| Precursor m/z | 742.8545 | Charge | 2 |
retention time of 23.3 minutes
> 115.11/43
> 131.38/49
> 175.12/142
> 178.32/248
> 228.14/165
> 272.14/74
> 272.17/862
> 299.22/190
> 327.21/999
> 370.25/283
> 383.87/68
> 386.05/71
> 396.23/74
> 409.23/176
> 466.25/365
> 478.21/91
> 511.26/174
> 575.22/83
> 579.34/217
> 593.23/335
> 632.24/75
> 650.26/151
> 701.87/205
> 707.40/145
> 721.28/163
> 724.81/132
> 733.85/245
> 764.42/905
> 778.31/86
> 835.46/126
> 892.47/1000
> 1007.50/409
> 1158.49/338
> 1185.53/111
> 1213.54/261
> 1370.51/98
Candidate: RAVC(triox)DGAGGALGHPR (90%)
Modified residues: trioxidation on C4 | Molecular formula: C58H97N23O21S | Error: -0.4 ppm | Explained intensity: 82% | Bond coverage: 12 of 14 | Stretches of unproven order: R1-A2, G9-A10
Ions assigned: 175.12 is y(1); 272.17 is y(2); 409.23 is y(3); 466.25 is y(4); 579.34 is y(5); 707.40 is y(7); 764.42 is y(8); 835.46 is y(9); 892.47 is y(10); 1007.50 is y(11); 1158.49 is y(12); 228.14 is b(2); 327.21 is b(3); 478.21 is b(4); 593.23 is b(5); 650.26 is b(6); 721.28 is b(7); 778.31 is b(8); 1213.54 is b(13); 575.22 is b(5)-H2O; 632.24 is b(6)-H2O; 299.22 is a(3); 733.85 is precursor-H2O^2

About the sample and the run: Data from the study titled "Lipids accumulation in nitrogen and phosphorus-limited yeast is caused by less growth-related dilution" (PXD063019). The study covers Yarrowia lipolytica and Rhodotorula toruloides. Conditions of this sample: strain: IFO0880; material: cells; method: label-free data-dependent acquisition, Orbitrap Fusion Lumos. Proteolysis was carried out with trypsin. The technique used to fragment the peptides was HCD.